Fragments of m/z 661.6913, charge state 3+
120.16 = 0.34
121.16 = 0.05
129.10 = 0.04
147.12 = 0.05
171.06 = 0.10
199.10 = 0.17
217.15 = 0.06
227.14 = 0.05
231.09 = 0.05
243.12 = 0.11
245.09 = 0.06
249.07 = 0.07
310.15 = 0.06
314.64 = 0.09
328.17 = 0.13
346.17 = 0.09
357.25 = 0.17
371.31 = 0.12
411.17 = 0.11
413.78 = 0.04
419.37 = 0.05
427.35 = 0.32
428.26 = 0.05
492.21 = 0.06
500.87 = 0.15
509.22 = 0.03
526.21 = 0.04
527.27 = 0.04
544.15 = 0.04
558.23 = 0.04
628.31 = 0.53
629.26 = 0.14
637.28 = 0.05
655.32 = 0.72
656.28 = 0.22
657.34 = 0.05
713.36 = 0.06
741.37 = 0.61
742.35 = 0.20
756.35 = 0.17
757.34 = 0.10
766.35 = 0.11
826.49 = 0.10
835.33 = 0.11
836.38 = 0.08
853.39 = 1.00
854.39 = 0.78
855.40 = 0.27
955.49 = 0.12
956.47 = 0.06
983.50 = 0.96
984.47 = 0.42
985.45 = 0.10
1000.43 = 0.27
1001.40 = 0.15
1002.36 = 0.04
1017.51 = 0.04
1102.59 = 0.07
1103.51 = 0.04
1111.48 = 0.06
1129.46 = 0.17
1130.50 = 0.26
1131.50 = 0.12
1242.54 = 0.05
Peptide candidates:
  [Acetyl]-TKLNELLEFPTPFTYK	50%
  TK[Acetyl]LNELLEFPTPFTYK	10%
Interpreted peaks (first sequence):
- 120.16: imm F
- 129.10: y1-H2O
- 147.12: y1
- 310.15: y2
- 314.64: b5(2+)
- 328.17: y5(2+)
- 357.25: a3
- 371.31: b6(2+)
- 411.17: y3
- 427.35: y7(2+)
- 500.87: y8(2+)
- 558.23: y4
- 628.31: b5
- 629.26: b5+i
- 637.28: y5-H2O
- 655.32: y5
- 656.28: y5+i
- 741.37: b6
- 742.35: b6+i
- 756.35: y6
- 757.34: y6+i
- 826.49: a7
- 835.33: y7-H2O
- 853.39: y7
- 983.50: b8
- 984.47: b8+i
- 1000.43: y8
- 1001.40: y8+i
- 1111.48: y9-H2O
- 1129.46: y9
- 1130.50: b9
- 1131.50: b9+i
- 1242.54: y10

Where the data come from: For digestion, trypsin was used. Instrument: Orbitrap Fusion, HCD. Low-resolution MS/MS; allow 0.5 m/z on fragment masses.